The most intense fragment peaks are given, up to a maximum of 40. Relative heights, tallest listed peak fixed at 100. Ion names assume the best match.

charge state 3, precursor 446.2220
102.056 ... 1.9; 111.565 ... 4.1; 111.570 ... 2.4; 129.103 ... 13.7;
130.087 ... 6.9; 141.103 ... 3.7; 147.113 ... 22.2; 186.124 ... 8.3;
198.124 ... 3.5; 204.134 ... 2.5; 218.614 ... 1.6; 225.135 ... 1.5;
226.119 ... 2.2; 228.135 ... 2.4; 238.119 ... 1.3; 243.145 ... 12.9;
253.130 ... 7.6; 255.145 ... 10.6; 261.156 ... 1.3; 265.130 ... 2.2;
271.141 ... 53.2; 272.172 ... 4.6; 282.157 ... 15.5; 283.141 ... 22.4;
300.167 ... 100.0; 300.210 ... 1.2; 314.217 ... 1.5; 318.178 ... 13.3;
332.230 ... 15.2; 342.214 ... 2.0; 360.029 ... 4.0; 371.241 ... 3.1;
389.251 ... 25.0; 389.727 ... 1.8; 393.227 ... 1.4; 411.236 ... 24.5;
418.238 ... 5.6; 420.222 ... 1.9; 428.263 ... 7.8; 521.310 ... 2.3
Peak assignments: {"y1 +K": 147.113, "y6++": 420.222, "y1-H2O": 129.103, "y1-NH3": 130.087, "y3-NH3++": 255.145, "imm. E": 102.056}
Possible peptides:
#1 [+42.0106]-AEPSAPESK[+114.0429]HK, probability 0.50

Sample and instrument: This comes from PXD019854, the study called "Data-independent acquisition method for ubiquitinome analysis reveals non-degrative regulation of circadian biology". The sample originates from Homo sapiens. For digestion, trypsin was used. Tandem mass spectra were obtained on Q Exactive by means of HCD fragmentation.